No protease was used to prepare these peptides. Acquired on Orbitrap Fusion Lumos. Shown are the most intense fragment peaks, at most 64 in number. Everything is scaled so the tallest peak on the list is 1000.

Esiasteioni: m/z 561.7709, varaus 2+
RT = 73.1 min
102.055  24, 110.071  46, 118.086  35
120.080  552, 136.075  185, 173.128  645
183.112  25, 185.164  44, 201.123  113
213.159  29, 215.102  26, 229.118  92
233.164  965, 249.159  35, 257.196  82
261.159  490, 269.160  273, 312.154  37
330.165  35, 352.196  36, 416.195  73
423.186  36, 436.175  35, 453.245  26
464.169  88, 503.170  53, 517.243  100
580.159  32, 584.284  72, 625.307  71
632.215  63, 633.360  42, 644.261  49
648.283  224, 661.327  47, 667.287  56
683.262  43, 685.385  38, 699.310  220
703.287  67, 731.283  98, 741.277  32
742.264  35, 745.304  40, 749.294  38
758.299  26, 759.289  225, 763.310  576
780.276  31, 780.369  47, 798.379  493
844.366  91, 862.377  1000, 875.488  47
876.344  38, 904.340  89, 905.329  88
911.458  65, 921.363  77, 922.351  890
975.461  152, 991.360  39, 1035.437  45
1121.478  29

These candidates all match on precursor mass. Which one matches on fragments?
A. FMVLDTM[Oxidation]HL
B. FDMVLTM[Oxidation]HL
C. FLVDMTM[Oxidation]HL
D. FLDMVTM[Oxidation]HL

FLVDMTM[Oxidation]HL, listed as C. The b and y ions that match come to 4 for A, 4 for B, 8 for C and 6 for D.

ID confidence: 0.99
Fragment matches: 110.07: imm H; 120.08: imm F; 185.16: internal-LV-CO; 213.16: internal-LV; 215.10: internal-VD; 233.16: a2; 261.16: b2; 269.16: y2; 352.20: y3-CH4SO; 416.20: y3; 453.25: y4-CH4SO; 517.24: y4; 584.28: y5-CH4SO; 648.28: y5; 699.31: y6-CH4SO; 745.30: y6-H2O; 763.31: y6; 798.38: y7-CH4SO; 844.37: y7-H2O; 862.38: y7; 911.46: y8-CH4SO; 975.46: y8